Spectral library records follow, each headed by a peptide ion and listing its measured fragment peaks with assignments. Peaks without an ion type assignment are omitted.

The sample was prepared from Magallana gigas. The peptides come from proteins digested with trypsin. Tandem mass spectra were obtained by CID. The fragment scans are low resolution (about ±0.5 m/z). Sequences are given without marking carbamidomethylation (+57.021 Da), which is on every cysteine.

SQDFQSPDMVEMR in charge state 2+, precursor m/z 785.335
331.22, 10 b3
435.32, 21 y3
478.27, 16 b4
534.30, 17 y4
606.22, 22 b5
665.47, 38 y5
666.54, 12 y5 isotope
675.36, 30 b6-H2O
676.40, 12 b6-H2O isotope
693.39, 32 b6
772.46, 13 b7-H2O
877.45, 90 y7
878.43, 30 y7 isotope
887.47, 20 b8-H2O
905.44, 21 b8
964.44, 100 y8
965.47, 28 y8 isotope
1018.49, 19 b9-H2O
1092.48, 34 y9
1093.48, 13 y9 isotope
1135.49, 17 b10
1239.60, 11 y10
1354.60, 18 y11
1355.61, 13 y11 isotope
How sure: 99%

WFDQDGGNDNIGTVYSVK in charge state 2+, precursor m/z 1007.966
333.23, 10 y3
496.20, 41 y4
497.25, 9 y4 isotope
595.27, 17 y5
692.22, 26 b5
753.38, 100 y7
754.36, 30 y7 isotope
783.78, 10 y15 2+
841.56, 11 y16 2+
866.40, 24 y8
867.48, 13 y8 isotope
914.97, 18 y17 2+
920.19, 10 b8
980.47, 29 y9
981.38, 15 y9 isotope
998.95, 19 parent-H2O 2+
1035.30, 18 b9
1095.46, 20 y10
1096.48, 12 y10 isotope
1149.31, 38 b10
1209.51, 12 y11
1210.52, 12 y11 isotope
1245.46, 24 b11-NH3
1246.36, 14 b11-NH3 isotope
1262.52, 24 b11
1266.64, 10 y12
1267.55, 9 y12 isotope
1323.55, 62 y13
1324.59, 28 y13 isotope
1438.46, 34 y14
1439.54, 16 y14 isotope
1665.60, 9 b15-NH3
How sure: 90%

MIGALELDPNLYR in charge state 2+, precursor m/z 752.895
338.32, 6 y2
345.34, 6 a4
373.31, 15 b4
374.36, 5 b4 isotope
458.33, 8 a5
486.34, 19 b5
587.39, 5 a6
597.36, 13 b6-H2O
615.37, 31 b6
616.30, 7 b6 isotope
662.43, 100 y5
663.44, 26 y5 isotope
687.64, 9 y12 2+
700.48, 7 a7
710.43, 9 b7-H2O
728.43, 41 b7
729.52, 10 b7 isotope
743.75, 17 parent-H2O 2+
777.45, 92 y6
778.45, 25 y6 isotope
843.46, 49 b8
844.49, 16 b8 isotope
890.52, 74 y7
891.55, 27 y7 isotope
1019.51, 71 y8
1020.50, 33 y8 isotope
1132.58, 42 y9
1133.61, 17 y9 isotope
1167.60, 6 b11
1168.72, 5 b11 isotope
1203.80, 4 y10
1260.68, 27 y11
1261.76, 18 y11 isotope
1330.68, 6 b12
How sure: 99%

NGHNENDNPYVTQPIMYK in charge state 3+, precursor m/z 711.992
440.79, 15 y7 2+
496.63, 20 b9 2+
578.37, 49 b10 2+
627.89, 92 b11 2+
651.36, 88 y5
652.48, 19 y5 isotope
666.19, 16 b6
678.42, 47 b12 2+
733.54, 32 b13-H2O 2+
742.55, 84 b13 2+
779.48, 42 y6
847.61, 22 b15 2+ or y14-H2O 2+
880.46, 100 y7
881.50, 21 y7 isotope
895.31, 41 b8
913.08, 55 b16 2+
979.43, 59 y8
980.51, 24 y8 isotope
994.61, 29 b17 2+
How sure: 99%

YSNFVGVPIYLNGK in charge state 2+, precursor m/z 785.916
431.26, 6 y4
484.25, 8 a4
512.16, 10 b4
583.27, 9 a5
593.25, 8 b5-H2O
594.28, 22 y5
595.30, 6 y5 isotope
611.29, 23 b5
612.26, 6 b5 isotope
651.32, 5 b6-NH3
668.31, 4 b6
750.37, 41 b7-NH3
751.40, 19 b7-NH3 isotope
767.38, 27 b7
777.12, 24 parent-H2O 2+
804.46, 100 y7
805.45, 46 y7 isotope
903.53, 11 y8
904.49, 5 y8 isotope
960.51, 98 y9
961.50, 55 y9 isotope
977.35, 8 b9
978.40, 4 b9 isotope
1059.51, 25 y10
1060.50, 17 y10 isotope
1206.72, 5 y11
How sure: 99%